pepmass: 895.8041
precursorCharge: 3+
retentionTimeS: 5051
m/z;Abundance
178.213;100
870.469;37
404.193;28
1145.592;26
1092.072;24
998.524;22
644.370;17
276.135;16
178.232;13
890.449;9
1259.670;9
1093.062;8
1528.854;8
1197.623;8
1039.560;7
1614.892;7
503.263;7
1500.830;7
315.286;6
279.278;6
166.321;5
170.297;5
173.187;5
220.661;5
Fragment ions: {"276.135": "b2+", "404.193": "b3+", "503.263": "b4+", "644.370": "y6+", "870.469": "y8+", "998.524": "y10+", "1092.072": "y20++", "1145.592": "y11+", "1500.830": "y13+"}
Leading candidate: FQQVPTDALANK(gg)LFGAPEPSTIAR [high]
Formula: C120H189N33O37; Calculated mass: 2684.3922 Da; Intensity explained: 48%; Backbone bonds with an ion: 8 of 23; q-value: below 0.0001; Protein's organism: Homo sapiens; Observed mass: 2684.390 Da; Residues the ladder does not order: F1-Q2, P5-N11, K12-L13, G15-A16, P17-E18, P19-R24

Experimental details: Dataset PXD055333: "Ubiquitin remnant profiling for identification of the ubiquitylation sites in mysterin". Origin (species): Homo sapiens. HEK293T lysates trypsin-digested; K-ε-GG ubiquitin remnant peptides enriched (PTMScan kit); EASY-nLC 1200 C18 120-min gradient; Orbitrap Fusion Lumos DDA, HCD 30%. The sample: strain: HEK293T; material: cells; genotype: mysterin RING finger and RZ finger mutant (H4014N/H4509A) overexpression; extract: K-ε-GG ubiquitin remnant peptide enrichment. The digestion used trypsin. The instrument in this experiment was Orbitrap Fusion Lumos; ions were fragmented by HCD.